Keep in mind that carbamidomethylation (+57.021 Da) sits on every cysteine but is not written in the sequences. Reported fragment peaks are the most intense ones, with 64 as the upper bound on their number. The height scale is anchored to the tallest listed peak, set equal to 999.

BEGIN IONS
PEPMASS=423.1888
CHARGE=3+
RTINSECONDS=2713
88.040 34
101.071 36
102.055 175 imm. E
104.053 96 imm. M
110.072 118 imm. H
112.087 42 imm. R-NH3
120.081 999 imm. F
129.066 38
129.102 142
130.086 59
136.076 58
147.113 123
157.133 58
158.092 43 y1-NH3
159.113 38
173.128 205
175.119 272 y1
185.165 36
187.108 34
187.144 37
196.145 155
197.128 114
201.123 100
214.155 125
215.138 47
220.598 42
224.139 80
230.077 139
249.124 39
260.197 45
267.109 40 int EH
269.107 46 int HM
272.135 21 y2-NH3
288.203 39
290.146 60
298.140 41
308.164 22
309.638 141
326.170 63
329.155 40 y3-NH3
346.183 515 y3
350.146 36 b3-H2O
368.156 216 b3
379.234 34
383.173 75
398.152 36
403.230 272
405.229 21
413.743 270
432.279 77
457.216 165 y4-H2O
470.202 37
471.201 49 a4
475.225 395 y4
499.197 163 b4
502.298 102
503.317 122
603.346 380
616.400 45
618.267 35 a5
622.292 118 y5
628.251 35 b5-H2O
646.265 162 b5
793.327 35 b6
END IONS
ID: TEHMFFEGNR
ID confidence: confident, 99%
Alternatives: none
Mods: none | Molecular formula: C55H78N16O17S | Explained intensity: 51% | Bonds covered: 6 of 9 | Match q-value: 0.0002

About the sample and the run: Protease used: trypsin.